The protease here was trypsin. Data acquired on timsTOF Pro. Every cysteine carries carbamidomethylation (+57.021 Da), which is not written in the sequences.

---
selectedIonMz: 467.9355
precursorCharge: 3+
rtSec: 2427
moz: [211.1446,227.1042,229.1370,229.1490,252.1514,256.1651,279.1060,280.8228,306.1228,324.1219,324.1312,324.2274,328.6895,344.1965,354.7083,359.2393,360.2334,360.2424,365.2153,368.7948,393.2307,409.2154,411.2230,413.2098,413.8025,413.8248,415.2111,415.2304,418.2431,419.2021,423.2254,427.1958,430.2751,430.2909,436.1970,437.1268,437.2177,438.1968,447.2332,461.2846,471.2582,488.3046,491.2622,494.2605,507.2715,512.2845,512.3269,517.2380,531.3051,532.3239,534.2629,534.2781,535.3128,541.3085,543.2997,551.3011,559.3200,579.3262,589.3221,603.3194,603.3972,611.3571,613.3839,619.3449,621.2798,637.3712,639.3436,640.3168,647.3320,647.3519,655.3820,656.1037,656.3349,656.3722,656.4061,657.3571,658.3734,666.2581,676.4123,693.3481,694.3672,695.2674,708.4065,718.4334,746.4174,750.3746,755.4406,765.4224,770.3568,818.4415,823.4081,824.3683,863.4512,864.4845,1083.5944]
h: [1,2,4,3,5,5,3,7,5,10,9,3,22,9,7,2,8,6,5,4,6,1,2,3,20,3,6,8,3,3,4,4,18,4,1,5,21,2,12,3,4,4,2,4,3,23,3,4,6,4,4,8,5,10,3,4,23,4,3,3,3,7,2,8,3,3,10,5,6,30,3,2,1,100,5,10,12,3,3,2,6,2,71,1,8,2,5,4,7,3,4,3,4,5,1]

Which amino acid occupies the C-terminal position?
That is arginine (R).

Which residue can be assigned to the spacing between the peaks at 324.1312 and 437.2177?
The peaks are 113.0865 apart, matching leucine or isoleucine (L/I) with residue mass 113.0841.

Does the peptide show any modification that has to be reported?
No, none to report.

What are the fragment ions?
{"256.1651": "ALA internal", "306.1228": "b3-H2O", "324.1312": "b3", "324.2274": "LPI internal", "328.6895": "y6^2", "359.2393": "y3", "411.2230": "PEAL internal", "419.2021": "b4-H2O", "430.2751": "y4", "437.2177": "b4", "461.2846": "HLPI internal", "534.2629": "b5", "541.3085": "y5-H2O", "559.3200": "y5", "639.3436": "y6-NH3", "647.3519": "b6", "656.3722": "y6", "746.4174": "b7", "755.4406": "y7"}

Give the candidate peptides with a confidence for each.
DAHLPIVPEALAR (0.99)